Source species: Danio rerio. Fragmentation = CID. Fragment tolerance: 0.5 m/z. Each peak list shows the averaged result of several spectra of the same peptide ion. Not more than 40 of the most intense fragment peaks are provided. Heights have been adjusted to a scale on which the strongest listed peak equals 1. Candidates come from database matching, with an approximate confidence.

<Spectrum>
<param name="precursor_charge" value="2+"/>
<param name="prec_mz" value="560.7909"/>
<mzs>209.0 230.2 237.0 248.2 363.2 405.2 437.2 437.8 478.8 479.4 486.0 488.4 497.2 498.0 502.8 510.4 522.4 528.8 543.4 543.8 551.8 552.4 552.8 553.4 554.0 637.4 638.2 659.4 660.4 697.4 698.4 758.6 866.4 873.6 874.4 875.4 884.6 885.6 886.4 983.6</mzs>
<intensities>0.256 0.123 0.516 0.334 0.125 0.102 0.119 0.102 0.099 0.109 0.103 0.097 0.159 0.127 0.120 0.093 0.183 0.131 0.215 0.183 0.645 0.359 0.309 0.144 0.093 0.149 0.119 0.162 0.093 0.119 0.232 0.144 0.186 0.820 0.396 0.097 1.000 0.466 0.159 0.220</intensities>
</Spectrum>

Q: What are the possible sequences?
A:
1. HVGEVHVDTK (confidence 99%)

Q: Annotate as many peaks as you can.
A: 230.2 is y2-H2O, 237.0 is b2, 248.2 is y2, 363.2 is y3, 405.2 is b4-H2O, 522.4 is b5, 551.8 is precursor-H2O²⁺, 659.4 is b6, 698.4 is y6, 758.6 is b7, 873.6 is b8, 874.4 is b8 13C, 884.6 is y8, 885.6 is y8 13C, 983.6 is y9